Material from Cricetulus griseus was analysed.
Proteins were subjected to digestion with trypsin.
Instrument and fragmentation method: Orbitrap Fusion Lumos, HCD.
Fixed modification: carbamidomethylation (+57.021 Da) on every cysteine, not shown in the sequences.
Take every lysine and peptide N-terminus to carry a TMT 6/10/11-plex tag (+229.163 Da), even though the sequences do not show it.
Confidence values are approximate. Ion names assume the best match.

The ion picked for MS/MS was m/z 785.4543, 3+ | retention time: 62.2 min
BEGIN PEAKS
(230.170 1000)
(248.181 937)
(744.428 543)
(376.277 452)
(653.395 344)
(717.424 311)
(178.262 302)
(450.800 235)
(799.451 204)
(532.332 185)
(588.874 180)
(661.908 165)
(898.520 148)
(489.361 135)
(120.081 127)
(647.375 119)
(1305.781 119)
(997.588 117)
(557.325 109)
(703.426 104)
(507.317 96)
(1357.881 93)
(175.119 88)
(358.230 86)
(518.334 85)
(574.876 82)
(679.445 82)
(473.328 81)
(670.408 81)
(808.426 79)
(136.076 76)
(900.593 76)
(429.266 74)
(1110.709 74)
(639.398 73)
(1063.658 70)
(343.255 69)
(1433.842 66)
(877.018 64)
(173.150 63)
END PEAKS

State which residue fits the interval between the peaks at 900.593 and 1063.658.
Between the peaks lies a gap of 163.065, matching tyrosine (Y), for which the residue mass is 163.063.

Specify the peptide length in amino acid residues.
Length: 14 residues.

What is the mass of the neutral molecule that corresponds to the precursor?
With 1.00728 as the proton mass, (m/z − 1.00728) × 3 = 2353.341 Da.

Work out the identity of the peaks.
m/z 376.277: y1
m/z 507.317: y2
m/z 808.426: y5
m/z 343.255: b1
m/z 900.593: b4
m/z 450.800: b4++
m/z 1063.658: b5
m/z 532.332: b5++
m/z 588.874: b6++
m/z 1305.781: b7
m/z 653.395: b7++
m/z 1433.842: b8
m/z 717.424: b8++
m/z 647.375: y4-CH4SO
m/z 744.428: y5-CH4SO
m/z 136.076: immonium Y
m/z 230.170: whole tag

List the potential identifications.
LKAEYLEQLPGM(+15.99)MK (prob. 95%)